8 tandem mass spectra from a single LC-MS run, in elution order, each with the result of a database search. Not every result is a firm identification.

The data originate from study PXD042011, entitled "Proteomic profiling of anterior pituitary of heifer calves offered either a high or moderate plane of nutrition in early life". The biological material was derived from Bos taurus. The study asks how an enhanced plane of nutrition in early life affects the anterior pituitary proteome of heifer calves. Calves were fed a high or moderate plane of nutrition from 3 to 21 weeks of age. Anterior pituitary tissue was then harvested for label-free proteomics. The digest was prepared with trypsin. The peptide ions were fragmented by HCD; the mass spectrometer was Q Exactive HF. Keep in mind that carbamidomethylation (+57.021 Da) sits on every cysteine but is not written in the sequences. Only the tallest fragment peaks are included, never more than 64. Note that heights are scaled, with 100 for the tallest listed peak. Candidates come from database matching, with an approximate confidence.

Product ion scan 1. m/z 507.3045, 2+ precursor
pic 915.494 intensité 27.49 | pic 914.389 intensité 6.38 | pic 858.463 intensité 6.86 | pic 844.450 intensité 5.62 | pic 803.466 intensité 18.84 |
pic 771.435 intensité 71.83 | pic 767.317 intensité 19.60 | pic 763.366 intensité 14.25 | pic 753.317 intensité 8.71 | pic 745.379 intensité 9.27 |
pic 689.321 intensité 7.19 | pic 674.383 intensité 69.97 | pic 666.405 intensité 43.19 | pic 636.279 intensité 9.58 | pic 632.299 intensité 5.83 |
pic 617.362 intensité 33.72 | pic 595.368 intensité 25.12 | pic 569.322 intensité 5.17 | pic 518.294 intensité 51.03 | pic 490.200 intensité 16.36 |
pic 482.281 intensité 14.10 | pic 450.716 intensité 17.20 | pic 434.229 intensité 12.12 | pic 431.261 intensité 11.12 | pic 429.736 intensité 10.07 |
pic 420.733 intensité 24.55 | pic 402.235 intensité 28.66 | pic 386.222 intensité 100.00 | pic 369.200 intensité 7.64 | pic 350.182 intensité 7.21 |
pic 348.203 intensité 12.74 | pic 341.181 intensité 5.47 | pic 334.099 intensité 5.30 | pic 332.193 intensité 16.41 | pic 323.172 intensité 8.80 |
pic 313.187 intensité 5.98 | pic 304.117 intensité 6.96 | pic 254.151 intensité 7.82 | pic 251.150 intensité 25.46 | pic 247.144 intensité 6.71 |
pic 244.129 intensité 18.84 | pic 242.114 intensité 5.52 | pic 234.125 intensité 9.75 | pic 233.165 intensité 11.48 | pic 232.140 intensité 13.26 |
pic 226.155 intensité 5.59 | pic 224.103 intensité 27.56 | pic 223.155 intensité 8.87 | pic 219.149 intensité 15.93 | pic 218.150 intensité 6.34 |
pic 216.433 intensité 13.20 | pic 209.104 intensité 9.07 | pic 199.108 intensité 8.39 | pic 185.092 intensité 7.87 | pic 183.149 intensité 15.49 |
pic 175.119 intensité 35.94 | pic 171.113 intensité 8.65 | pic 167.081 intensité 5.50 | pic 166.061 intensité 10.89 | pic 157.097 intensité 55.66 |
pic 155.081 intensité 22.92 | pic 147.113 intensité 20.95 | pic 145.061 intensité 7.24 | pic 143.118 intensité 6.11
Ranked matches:
- PLHALLHGR (confidence 0.99)
Chemical formula: C46H76N16O10
Error: +1.4 ppm
From protein: Insulin-like growth factor-binding protein 5 (IGFBP5, Q05717)
Residues: 88-96
Explained peaks: 175.119 = y(1); 183.149 = a(2); 232.140 = y(2); 348.203 = b(3); 369.200 = y(3); 402.235 = y(7)++; 482.281 = y(4); 595.368 = y(5); 666.405 = y(6); 803.466 = y(7)

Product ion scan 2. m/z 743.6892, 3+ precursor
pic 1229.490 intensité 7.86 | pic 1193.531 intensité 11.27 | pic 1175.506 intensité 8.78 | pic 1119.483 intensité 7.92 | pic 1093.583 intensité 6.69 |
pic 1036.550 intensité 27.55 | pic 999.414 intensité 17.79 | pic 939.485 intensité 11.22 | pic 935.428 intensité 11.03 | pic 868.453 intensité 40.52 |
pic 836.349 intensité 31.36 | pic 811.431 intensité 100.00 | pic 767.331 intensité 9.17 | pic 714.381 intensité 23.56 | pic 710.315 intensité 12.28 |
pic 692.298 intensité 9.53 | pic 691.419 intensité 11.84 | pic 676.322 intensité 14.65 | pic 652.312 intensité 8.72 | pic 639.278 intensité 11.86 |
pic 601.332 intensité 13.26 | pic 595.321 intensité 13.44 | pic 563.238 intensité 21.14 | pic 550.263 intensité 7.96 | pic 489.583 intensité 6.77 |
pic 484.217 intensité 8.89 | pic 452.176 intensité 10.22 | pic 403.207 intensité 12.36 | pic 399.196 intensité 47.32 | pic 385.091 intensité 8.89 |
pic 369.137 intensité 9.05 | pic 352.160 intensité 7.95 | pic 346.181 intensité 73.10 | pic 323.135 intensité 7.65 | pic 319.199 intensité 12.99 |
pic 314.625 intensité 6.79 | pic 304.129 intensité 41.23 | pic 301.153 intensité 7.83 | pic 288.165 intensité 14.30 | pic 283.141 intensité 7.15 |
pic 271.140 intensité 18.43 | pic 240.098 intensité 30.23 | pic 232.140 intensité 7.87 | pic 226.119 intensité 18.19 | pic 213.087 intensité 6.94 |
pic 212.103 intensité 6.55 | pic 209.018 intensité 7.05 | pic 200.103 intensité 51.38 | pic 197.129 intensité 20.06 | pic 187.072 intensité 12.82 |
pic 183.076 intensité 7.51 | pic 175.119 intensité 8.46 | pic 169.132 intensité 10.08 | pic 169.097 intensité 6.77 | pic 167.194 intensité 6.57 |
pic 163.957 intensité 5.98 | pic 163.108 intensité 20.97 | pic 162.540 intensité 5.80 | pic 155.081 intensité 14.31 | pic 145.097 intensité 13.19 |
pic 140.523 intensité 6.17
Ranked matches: unknown

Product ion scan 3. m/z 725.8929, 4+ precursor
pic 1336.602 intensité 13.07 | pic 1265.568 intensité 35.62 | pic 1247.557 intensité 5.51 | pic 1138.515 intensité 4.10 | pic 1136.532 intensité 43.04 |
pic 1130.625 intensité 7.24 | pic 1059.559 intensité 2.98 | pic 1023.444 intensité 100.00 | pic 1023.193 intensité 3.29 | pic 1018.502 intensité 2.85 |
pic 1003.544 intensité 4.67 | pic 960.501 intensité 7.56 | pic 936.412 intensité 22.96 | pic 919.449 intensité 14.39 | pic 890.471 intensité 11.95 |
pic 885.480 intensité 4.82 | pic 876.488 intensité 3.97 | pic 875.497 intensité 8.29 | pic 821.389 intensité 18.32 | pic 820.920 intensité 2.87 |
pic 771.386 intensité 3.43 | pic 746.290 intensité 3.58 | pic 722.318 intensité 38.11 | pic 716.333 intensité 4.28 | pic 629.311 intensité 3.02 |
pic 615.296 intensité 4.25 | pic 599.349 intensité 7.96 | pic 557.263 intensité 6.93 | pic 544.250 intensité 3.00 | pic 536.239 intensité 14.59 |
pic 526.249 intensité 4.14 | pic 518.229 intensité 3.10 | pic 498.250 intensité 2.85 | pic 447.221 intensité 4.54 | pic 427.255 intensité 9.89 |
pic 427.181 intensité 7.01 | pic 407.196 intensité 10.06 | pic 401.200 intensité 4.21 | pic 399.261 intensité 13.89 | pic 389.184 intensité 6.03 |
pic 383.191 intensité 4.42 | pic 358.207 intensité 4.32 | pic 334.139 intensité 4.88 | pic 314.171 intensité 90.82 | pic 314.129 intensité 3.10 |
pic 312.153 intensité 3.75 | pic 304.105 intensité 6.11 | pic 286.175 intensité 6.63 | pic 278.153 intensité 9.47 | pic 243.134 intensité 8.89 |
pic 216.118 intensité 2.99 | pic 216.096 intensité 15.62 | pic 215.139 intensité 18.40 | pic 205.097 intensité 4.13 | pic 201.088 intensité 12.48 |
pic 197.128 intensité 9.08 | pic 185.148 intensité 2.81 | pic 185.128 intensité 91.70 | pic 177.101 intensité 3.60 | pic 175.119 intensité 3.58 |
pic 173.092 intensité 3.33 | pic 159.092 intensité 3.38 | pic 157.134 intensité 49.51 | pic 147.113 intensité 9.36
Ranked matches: unassigned

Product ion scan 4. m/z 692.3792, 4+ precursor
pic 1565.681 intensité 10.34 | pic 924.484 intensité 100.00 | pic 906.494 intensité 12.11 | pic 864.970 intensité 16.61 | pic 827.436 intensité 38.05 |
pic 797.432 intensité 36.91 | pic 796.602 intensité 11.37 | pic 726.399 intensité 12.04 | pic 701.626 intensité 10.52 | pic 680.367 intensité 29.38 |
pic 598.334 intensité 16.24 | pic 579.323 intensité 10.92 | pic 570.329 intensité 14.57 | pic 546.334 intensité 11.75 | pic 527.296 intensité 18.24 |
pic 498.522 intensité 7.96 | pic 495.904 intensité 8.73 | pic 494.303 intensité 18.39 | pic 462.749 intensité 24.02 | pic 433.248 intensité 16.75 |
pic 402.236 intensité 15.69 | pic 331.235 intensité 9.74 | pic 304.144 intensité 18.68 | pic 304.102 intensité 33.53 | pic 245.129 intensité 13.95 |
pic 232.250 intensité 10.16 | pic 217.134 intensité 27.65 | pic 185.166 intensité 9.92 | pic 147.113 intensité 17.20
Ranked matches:
- LRQEAQALAVNHHFLIPFTSMTLK as its M+1 isotope (confidence 0.90)
Chemical formula: C126H201N35O33S
From protein: Inter-alpha-trypsin inhibitor heavy chain H5 (ITIH5, A2VE29)
Residues: 601-624
Explained peaks: 147.113 = y(1); 217.134 = internal-PF-CO; 245.129 = internal-PF; 462.749 = y(8)++; 527.296 = b(4); 579.323 = y(5); 598.334 = b(5); 680.367 = y(6); 726.399 = b(6); 797.432 = b(7); 827.436 = y(7); 864.970 = b(15)++; 924.484 = y(8)

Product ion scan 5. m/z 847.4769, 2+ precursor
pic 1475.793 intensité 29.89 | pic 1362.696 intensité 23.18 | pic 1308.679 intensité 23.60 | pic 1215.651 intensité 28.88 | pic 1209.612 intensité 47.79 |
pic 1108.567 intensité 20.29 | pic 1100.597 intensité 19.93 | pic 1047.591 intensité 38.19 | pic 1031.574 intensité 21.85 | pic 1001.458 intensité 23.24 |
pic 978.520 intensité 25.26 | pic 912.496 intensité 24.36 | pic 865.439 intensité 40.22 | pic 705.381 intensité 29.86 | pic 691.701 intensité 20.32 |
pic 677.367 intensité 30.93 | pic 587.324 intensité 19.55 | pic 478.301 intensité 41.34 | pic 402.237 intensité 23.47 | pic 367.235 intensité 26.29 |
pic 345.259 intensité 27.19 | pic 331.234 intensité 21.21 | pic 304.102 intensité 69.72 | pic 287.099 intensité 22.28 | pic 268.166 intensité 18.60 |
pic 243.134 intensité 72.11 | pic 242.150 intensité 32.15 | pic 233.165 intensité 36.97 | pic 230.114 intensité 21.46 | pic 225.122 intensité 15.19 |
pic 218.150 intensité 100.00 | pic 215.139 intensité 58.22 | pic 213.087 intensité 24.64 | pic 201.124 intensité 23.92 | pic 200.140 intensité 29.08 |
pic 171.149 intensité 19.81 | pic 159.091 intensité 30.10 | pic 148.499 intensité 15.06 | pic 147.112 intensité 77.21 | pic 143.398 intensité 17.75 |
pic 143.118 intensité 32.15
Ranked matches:
- LGLTNFNAIRDFIAK as its M+1 isotope (confidence 0.90)
Chemical formula: C78H125N21O21
From protein: Collagen alpha-3(VI) chain (COL6A3, E1BB91)
Residues: 455-469
Explained peaks: 143.118 = a(2); 147.112 = y(1); 200.140 = y(2)-H2O; 201.124 = y(2)-NH3; 218.150 = y(2); 331.234 = y(3); 367.235 = b(4)-H2O; 478.301 = y(4); 705.381 = y(12)++; 1047.591 = y(9); 1215.651 = b(11); 1362.696 = b(12); 1475.793 = b(13)

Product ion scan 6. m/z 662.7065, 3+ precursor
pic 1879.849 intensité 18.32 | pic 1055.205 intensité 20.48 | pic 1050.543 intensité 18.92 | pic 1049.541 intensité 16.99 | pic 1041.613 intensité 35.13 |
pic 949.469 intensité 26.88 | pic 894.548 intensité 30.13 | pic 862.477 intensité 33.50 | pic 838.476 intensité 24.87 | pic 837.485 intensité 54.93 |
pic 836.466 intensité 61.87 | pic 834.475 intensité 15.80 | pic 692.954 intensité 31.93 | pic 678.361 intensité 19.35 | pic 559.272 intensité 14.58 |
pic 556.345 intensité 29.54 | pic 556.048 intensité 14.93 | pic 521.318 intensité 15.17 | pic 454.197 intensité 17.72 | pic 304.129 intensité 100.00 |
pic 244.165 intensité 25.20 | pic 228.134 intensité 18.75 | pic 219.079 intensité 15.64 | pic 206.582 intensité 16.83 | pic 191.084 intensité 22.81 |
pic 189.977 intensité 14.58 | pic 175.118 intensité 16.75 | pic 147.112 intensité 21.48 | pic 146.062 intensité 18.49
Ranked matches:
- MSVQNLATVFGPNILRPK as its M+1 isotope (confidence 0.90)
Chemical formula: C89H149N25O24S
From protein: Rho GTPase-activating protein 24 (ARHGAP24, A0AAA9SAI9)
Residues: 337-354
Explained peaks: 147.112 = y(1); 191.084 = a(2); 219.079 = b(2); 244.165 = y(2); 521.318 = y(9)++; 834.475 = y(15)++; 862.477 = b(16)-H2O++; 894.548 = y(8); 1041.613 = y(9)

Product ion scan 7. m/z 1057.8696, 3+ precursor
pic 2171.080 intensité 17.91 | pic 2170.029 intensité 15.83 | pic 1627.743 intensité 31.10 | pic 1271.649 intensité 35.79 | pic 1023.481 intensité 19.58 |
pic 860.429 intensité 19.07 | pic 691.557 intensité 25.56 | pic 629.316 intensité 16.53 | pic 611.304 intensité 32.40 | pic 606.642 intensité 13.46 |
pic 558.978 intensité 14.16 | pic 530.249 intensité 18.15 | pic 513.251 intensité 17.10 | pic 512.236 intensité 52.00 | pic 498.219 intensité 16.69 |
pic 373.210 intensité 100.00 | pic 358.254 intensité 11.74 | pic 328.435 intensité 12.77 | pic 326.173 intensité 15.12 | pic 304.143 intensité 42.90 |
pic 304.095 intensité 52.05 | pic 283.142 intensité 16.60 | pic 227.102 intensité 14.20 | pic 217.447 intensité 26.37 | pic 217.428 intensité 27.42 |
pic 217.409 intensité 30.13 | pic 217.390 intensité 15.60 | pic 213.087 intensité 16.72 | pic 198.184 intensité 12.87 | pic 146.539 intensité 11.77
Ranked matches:
- ETIDAVPNAIPGRTDIELEIYGMEGIPEK as its M+1 isotope (confidence 0.60)
- something unlisted (confidence 0.40)
Explained peaks: 213.087 = b(2)-H2O; 227.102 = internal-PE; 283.142 = internal-PNA; 326.173 = b(3)-H2O; 373.210 = y(3); 512.236 = y(9)++; 530.249 = b(5); 611.304 = b(6)-H2O; 629.316 = b(6); 860.429 = y(8); 1023.481 = y(9); 1271.649 = y(23)++

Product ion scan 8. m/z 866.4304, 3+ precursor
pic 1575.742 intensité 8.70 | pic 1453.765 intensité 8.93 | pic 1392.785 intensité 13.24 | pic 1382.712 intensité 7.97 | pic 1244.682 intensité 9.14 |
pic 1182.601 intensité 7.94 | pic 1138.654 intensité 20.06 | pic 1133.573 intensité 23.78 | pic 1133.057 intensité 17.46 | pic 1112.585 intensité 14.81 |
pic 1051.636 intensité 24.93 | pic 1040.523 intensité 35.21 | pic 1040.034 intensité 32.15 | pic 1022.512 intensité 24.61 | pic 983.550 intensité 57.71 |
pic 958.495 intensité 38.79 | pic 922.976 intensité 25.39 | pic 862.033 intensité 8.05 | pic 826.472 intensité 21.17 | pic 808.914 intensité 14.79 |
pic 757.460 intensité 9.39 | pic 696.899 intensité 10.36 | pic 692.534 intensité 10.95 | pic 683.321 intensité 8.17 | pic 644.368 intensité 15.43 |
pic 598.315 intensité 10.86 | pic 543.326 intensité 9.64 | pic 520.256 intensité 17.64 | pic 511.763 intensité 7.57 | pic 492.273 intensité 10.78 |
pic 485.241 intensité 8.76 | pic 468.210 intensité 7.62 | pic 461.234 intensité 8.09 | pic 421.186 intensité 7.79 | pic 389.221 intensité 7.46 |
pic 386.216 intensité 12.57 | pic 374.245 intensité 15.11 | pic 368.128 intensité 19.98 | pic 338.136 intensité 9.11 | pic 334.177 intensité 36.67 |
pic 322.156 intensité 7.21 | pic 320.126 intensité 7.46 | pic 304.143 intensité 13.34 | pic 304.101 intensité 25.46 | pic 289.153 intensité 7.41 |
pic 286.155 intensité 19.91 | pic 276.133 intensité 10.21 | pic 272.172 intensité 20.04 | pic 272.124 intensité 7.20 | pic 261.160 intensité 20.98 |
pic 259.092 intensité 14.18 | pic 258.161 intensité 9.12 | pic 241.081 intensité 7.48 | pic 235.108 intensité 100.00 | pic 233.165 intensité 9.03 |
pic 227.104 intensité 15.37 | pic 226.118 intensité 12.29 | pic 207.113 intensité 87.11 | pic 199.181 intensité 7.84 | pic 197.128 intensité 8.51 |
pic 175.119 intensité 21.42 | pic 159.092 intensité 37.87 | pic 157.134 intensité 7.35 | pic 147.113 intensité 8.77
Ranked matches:
- QADVALLEEAADEEEPELTASLPR as its M+1 isotope (confidence 0.90)
Chemical formula: C110H178N28O44
From protein: E3 ubiquitin-protein ligase TRIM32 (TRIM32, F6RLZ6)
Residues: 291-314
Explained peaks: 175.119 = y(1); 272.124 = internal-EAA; 272.172 = y(2); 468.210 = b(5)-NH3; 485.241 = b(5); 492.273 = y(9)++; 543.326 = y(5); 598.315 = b(6); 644.368 = y(6); 757.460 = y(7); 983.550 = y(9); 1022.512 = b(10)-H2O; 1040.523 = b(10); 1112.585 = y(10); 1133.057 = y(21)-NH3++